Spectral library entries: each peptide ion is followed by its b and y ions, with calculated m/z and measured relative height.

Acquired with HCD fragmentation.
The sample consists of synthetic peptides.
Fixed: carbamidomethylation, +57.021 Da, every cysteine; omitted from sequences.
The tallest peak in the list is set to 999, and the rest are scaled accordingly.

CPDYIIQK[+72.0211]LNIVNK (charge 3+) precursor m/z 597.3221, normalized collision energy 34
900.551  497 (y7),
700.435  586 (y6),
587.351  890 (y5),
473.308  329 (y4),
360.224  692 (y3),
261.156  999 (y2),
147.113  596 (y1)

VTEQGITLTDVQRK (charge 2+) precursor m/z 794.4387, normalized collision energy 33
1130.653  122 (y10),
842.462  96 (b8),
729.378  232 (b7),
628.330  61 (b6),
515.246  94 (b5),
458.225  309 (b4),
330.166  999 (b3),
201.123  123 (b2),
147.113  450 (y1)

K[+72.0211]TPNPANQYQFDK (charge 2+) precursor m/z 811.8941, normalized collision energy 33
1422.665  33 (y12),
1321.617  501 (y11),
1224.564  110 (y10),
1110.521  999 (y9),
1013.469  96 (y8),
942.432  199 (y7),
828.389  54 (y6),
711.836  23 (y12^2+),
700.330  135 (y5),
661.312  130 (y11^2+),
612.786  49 (y10^2+),
555.764  219 (y9^2+),
537.267  92 (y4),
513.267  17 (b4),
409.208  114 (y3),
399.224  12 (b3),
341.182  19 (b6^2+),
302.171  235 (b2),
262.140  112 (y2),
147.113  95 (y1)

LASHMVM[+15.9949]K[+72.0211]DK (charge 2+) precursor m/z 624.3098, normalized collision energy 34
1134.528  269 (y9),
1063.491  306 (y8),
986.480  125 (b8),
976.459  332 (y7),
839.400  994 (y6),
708.360  703 (y5),
639.328  421 (b6),
609.291  290 (y4),
567.768  415 (y9^2+),
540.260  495 (b5),
532.249  753 (y8^2+),
488.733  999 (y7^2+),
462.256  390 (y3),
409.219  301 (b4),
262.140  287 (y2),
185.128  433 (b2),
147.113  769 (y1)

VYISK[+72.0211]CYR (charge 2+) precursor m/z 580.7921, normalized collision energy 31
986.465  3 (b7),
698.329  5 (y4),
493.736  25 (b7^2+),
463.255  70 (b4),
449.726  47 (y6^2+),
376.223  39 (b3),
338.182  70 (y2),
332.189  9 (b5^2+),
263.139  999 (b2),
175.119  528 (y1)

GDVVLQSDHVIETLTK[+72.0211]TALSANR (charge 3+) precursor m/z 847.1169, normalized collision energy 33
1607.828  72 (b15),
1506.780  47 (b14),
1393.696  75 (b13),
1292.648  138 (b12),
1247.695  60 (y11),
1163.605  130 (b11),
1146.648  47 (y10),
1126.094  43 (b21^2+),
1085.079  44 (y19^2+),
1050.521  150 (b10),
1033.564  999 (y9),
1028.537  65 (y18^2+),
951.453  71 (b9),
932.516  275 (y8),
920.992  49 (y16^2+),
804.417  36 (b15^2+),
732.400  500 (y7),
697.352  27 (b13^2+),
646.828  37 (b12^2+),
631.352  261 (y6),
560.315  333 (y5),
484.277  75 (b5),
447.231  377 (y4),
371.193  138 (b4),
360.199  103 (y3),
289.162  62 (y2),
272.124  218 (b3),
175.119  245 (y1),
173.056  31 (b2)

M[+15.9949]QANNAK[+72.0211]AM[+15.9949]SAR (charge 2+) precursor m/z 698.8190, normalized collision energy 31
1249.595  16 (y11),
1121.537  647 (y10),
1064.450  24 (b9),
1050.500  471 (y9),
936.457  323 (y8),
917.415  22 (b8),
822.414  283 (y7),
751.377  427 (y6),
646.261  102 (b6),
625.301  27 (y11^2+),
576.245  10 (b10^2+),
575.224  50 (b5),
561.272  18 (y10^2+),
551.261  563 (y5),
480.223  177 (y4),
461.181  91 (b4),
423.692  46 (b7^2+),
347.138  358 (b3),
333.188  249 (y3),
276.101  999 (b2),
246.156  80 (y2),
175.119  229 (y1)